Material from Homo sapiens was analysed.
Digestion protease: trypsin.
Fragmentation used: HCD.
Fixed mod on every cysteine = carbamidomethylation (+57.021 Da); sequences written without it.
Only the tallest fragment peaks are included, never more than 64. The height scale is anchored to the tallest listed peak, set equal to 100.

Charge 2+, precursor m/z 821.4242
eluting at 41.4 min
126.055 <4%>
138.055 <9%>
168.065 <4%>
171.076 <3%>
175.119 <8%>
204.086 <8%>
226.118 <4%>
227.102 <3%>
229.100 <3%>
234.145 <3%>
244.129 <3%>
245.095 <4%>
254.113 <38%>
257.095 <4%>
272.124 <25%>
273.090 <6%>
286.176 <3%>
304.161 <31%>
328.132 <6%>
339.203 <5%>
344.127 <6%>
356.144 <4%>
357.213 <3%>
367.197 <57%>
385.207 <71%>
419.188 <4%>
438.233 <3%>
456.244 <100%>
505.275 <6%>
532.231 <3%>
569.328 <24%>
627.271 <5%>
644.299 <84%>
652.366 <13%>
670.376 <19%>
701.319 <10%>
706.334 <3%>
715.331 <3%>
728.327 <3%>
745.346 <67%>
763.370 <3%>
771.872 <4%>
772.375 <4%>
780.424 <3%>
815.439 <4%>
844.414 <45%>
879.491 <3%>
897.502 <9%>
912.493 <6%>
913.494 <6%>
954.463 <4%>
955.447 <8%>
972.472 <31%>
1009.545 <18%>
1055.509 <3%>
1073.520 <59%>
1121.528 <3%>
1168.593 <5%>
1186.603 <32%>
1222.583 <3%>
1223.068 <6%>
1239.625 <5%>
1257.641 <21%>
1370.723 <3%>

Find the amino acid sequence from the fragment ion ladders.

For the precursor at m/z 821.4242 in charge state 2+, the neutral mass is 1640.834 Da.

y ions in order from the C-terminus, measured from water plus a proton (19.018):
y1 175.119: +156.101 = R
y2 304.161: +129.042 = E
y3 419.188: +115.027 = D
y5 644.299: +225.111 = a gap that may be P + Q (this step gives no order)
y6 745.346: +101.047 = T
y7 844.414: +99.068 = V
y8 972.472: +128.058 = Q
y9 1073.520: +101.048 = T
y10 1186.603: +113.083 = L/I
y11 1257.641: +71.038 = A
y12 1370.723: +113.082 = L/I
Final y -> MH+: 271.12 = a gap that may be D + R (this step gives no order)

b ions, from the N-terminus, starting at a proton (1.007):
b 171.076: +170.069 = a gap (residues unknown)
b 272.124: +101.048 = T
b 385.207: +113.083 = L/I
b 456.244: +71.037 = A
b 569.328: +113.084 = L/I
b 670.376: +101.048 = T
b 897.502: +227.126 = a gap that may be A + R, or L/I + N, or Q + V (this step gives no order)

These singly charged ions give only part of the sequence: (170.069 Da)TLALTQVT(225.111 Da)DER. Each L may be isoleucine.

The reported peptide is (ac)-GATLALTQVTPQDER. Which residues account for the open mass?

170.069 = (ac)-GA (calculated 170.069)
225.111 = PQ (calculated 225.111)
Peptide mass: 1640.837 Da (calculated).

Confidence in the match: 99%
Fragment ions:
| m/z | ion |
|---|---|
| 456.244 | b5 |
| 644.299 | y5 |
| 385.207 | b4 |
| 745.346 | y6 |
| 1073.520 | y9 |
| 367.197 | b4-H2O |
| 844.414 | y7 |
| 254.113 | b3-H2O |
| 1186.603 | y10 |
| 972.472 | y8 |
| 304.161 | y2 |
| 272.124 | b3 |
| 569.328 | b6 |
| 1257.641 | y11 |
| 670.376 | b7 |
| 652.366 | b7-H2O |
| 897.502 | b9 |
| 175.119 | y1 |
| 955.447 | y8-NH3 |
| 1168.593 | y10-H2O |
| 1239.625 | y11-H2O |
| 627.271 | y5-NH3 |
| 954.463 | y8-H2O |
| 226.118 | int. PQ |
| 419.188 | y3 |
| 286.176 | int. ATL |
| 244.129 | a3 |
| 357.213 | a4 |
| 780.424 | b8-H2O |
| 438.233 | b5-H2O |
| 1370.723 | y12 |
| 171.076 | b2 |
| 879.491 | b9-H2O |
| 728.327 | y6-NH3 |
| 1055.509 | y9-H2O |